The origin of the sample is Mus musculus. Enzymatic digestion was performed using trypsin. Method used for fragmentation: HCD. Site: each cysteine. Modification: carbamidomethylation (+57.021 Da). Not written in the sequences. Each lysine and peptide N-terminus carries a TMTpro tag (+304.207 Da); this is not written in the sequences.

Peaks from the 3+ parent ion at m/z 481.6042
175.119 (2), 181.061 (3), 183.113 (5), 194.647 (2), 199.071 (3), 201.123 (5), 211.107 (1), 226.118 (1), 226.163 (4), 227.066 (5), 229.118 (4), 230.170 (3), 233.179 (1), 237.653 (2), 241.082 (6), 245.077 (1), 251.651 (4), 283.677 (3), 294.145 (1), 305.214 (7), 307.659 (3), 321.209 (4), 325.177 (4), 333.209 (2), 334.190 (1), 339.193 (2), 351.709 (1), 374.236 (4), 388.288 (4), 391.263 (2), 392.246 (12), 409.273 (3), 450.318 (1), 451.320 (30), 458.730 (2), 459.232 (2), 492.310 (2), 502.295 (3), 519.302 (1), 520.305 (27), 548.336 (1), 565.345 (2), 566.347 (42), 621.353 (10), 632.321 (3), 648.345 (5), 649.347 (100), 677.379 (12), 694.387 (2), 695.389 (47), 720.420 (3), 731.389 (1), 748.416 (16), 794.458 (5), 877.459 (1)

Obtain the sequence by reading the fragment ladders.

The precursor sits at m/z 481.6042 with charge 3+, so the neutral mass is 1441.791 Da.

y ladder from the C-terminus, baseline water + proton = 19.018:
y1 451.320: +432.302 = K(+304.21)
y2 566.347: +115.027 = D
y3 695.389: +129.042 = E
y4 794.458: +99.069 = V
The whole peptide (MH+) lies 648.34 above the last y ion, matching an unassigned stretch

From the N-terminus, the b series, with one proton (1.007) as its origin:
b1 392.246: +391.239 = S with the terminal +304.21
b2 520.305: +128.059 = Q
b3 649.347: +129.042 = E
b4 748.416: +99.069 = V
b5 877.459: +129.043 = E
Mass difference, last b ion to MH+ minus H2O: 547.33 = maybe D + K(+304.21); order not shown

Sequence matched: SQEVEDK (theoretical mass 1441.791 Da).

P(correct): 99%
Fragment assignments: 201.12 internal EV-CO; 211.11 internal EV-H2O; 226.16 y1++; 227.07 internal ED-H2O; 229.12 internal EV; 245.08 internal ED; 283.68 y2++; 305.21 tag ion; 339.19 y3-H2O++; 392.25 b1; 451.32 y1; 492.31 a2; 502.30 b2-H2O; 520.31 b2; 548.34 y2-H2O; 566.35 y2; 621.35 a3; 632.32 b3-NH3; 649.35 b3; 677.38 y3-H2O; 695.39 y3; 720.42 a4; 731.39 b4-NH3; 748.42 b4; 794.46 y4; 877.46 b5